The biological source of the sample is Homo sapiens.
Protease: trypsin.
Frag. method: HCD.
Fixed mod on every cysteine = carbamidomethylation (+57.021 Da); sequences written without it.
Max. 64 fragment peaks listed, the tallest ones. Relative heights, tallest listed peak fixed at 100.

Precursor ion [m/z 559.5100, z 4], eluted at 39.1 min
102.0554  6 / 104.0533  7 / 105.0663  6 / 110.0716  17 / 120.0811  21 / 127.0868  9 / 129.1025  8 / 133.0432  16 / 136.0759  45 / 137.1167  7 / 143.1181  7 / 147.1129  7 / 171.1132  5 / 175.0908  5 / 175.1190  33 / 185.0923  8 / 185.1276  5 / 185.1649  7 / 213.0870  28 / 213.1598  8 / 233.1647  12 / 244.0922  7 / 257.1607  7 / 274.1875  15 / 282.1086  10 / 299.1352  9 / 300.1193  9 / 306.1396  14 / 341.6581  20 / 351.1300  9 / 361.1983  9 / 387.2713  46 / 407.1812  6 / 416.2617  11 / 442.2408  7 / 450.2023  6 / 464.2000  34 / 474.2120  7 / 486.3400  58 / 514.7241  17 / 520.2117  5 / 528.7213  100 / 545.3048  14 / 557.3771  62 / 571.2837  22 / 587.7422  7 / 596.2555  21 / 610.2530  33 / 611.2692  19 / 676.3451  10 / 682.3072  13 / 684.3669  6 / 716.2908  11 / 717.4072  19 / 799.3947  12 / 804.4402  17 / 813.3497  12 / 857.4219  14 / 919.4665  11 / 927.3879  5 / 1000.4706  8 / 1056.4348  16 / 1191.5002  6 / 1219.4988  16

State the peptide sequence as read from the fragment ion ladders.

Neutral precursor mass: 2234.011 Da, from m/z 559.5100 at charge 4+.

y series read C-terminus first; origin at water plus a proton (19.018):
y1 175.1190: +156.1012 = R
y2 274.1875: +99.0685 = V
y3 387.2713: +113.0838 = L/I
y4 486.3400: +99.0687 = V
y5 557.3771: +71.0371 = A
y6 717.4072: +160.0301 = C(+57.02)
y7 804.4402: +87.0330 = S
y8 919.4665: +115.0263 = D
Spacing between the final y ion and MH+: 1315.55 = a stretch that the mass alone does not identify

b series (read from the N-terminus; start 1.007, a proton):
b ion 474.2120: +473.2047 = a stretch that the mass alone does not identify
b ion 611.2692: +137.0572 = H
b ion 682.3072: +71.0380 = A
b ion 813.3497: +131.0425 = M
b ion 927.3879: +114.0382 = N
b ion 1056.4348: +129.0469 = E
b ion 1219.4988: +163.0640 = Y

Across the two ladders, b 1219.4988 to the complement of y 919.4665: 97.06 = P

Combined: [gap 473.2047]HAMNEYPDSCAVLVR. These steps give only the mass of each gap. Each L may be isoleucine.

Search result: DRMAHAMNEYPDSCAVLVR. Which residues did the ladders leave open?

- DRMA: calculated 473.206, observed 473.2047
Peptide mass: 2234.003 Da (calculated).

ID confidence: 0.99
Fragment assignments:
- 528.7213: b9++
- 557.3771: y5
- 486.3400: y4
- 387.2713: y3
- 136.0759: Y immonium
- 464.2000: b8++
- 175.1190: y1
- 610.2530: b10++
- 213.0870: internal-PD
- 341.6581: b6++
- 611.2692: b5
- 717.4072: y6
- 110.0716: H immonium
- 804.4402: y7
- 133.0432: C(cam) immonium
- 1219.4988: b10
- 1056.4348: b9
- 274.1875: y2
- 306.1396: b5++
- 682.3072: b6
- 813.3497: b7
- 716.2908: b12++
- 919.4665: y8
- 282.1086: internal-PDS-H2O
- 300.1193: internal-PDS
- 213.1598: internal-VL
- 185.0923: internal-PD-CO
- 185.1649: internal-VL-CO
- 474.2120: b4
- 104.0533: M immonium
- 257.1607: y2-NH3
- 143.1181: internal-AV-CO
- 244.0922: internal-NE
- 407.1812: b7++
- 1191.5002: a10
- 102.0554: E immonium
- 520.2117: b9-NH3++
- 171.1132: internal-AV
- 927.3879: b8